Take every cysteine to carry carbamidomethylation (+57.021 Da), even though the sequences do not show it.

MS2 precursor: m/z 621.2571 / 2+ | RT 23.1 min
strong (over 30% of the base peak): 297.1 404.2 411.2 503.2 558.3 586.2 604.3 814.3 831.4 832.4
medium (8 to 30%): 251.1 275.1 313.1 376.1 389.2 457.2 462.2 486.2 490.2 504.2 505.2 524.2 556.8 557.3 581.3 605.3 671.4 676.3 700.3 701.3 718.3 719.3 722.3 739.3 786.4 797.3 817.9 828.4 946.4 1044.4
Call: NCEVTNLNDY
Reliability: 99%
Calculated mass: 1240.5030 Da | Precursor error: -2.7 ppm | Share of listed intensity explained: 67% | Bond coverage: 7 of 9 | Measured neutral mass: 1240.500 Da | Stretches of unproven order: N1-C2, D9-Y10
Interpreted peaks:
275.1 b2+
297.1 y2+
376.1 a3+
404.2 b3+
411.2 y3+
486.2 b4-NH3+
503.2 b4+
504.2 b4+ isotope
524.2 y4+
586.2 b5-H2O+
604.3 b5+
605.3 b5+ isotope
700.3 b6-H2O+
718.3 b6+
722.3 y6-NH3+
739.3 y6+
814.3 b7-NH3+
831.4 b7+
832.4 b7+ isotope

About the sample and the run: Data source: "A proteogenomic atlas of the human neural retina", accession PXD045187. Taxonomy: Homo sapiens. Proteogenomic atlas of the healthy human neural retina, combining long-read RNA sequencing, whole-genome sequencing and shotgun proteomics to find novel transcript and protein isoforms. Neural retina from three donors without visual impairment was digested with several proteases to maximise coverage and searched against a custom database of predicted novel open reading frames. Recorded for this sample: material: neural retina; clinical group: healthy (no visual impairment). Proteins were proteolysed with chymotrypsin. Data acquired on timsTOF Pro 2. Fragment masses are of low resolution, good to about 0.5 m/z.